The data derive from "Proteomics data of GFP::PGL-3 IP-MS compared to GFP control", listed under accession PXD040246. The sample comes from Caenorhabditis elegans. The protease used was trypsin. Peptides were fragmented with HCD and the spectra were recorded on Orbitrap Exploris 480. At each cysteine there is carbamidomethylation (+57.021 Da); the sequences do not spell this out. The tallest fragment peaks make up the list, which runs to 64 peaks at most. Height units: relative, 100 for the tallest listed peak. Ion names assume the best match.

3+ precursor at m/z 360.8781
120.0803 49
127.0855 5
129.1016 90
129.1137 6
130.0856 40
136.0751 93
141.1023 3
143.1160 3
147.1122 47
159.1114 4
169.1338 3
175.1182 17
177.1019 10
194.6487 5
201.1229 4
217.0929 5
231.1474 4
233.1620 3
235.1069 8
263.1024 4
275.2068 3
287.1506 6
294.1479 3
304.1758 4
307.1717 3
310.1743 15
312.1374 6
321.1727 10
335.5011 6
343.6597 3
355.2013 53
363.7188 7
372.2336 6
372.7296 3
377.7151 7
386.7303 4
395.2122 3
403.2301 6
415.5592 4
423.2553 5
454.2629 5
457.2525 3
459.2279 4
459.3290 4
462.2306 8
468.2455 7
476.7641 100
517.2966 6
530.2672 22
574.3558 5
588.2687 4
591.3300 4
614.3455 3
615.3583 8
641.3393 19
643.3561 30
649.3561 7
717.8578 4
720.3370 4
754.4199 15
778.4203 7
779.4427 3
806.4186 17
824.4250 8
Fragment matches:
* 120.0803 = imm. F
* 129.1016 = y1-H2O
* 129.1137 = imm. R
* 130.0856 = y1-NH3
* 136.0751 = imm. Y
* 147.1122 = y1
* 304.1758 = internal FR
* 310.1743 = y2
* 321.1727 = b5-NH3++
* 355.2013 = prec-NH3+++
* 377.7151 = b6-NH3++
* 403.2301 = y6++
* 423.2553 = y3
* 476.7641 = y7++
* 530.2672 = internal FRPE
* 641.3393 = b5-NH3
* 649.3561 = y5
* 754.4199 = b6-NH3
Likeliest peptide: KFRPEIYK, confident
Modified residues: none; Elemental formula: C52H81N13O12; Error: -0.3 ppm; Matched intensity: 68%; Backbone bonds with an ion: 6 of 7; Species: Caenorhabditis elegans; Order not fixed by the main ion series: P4-E5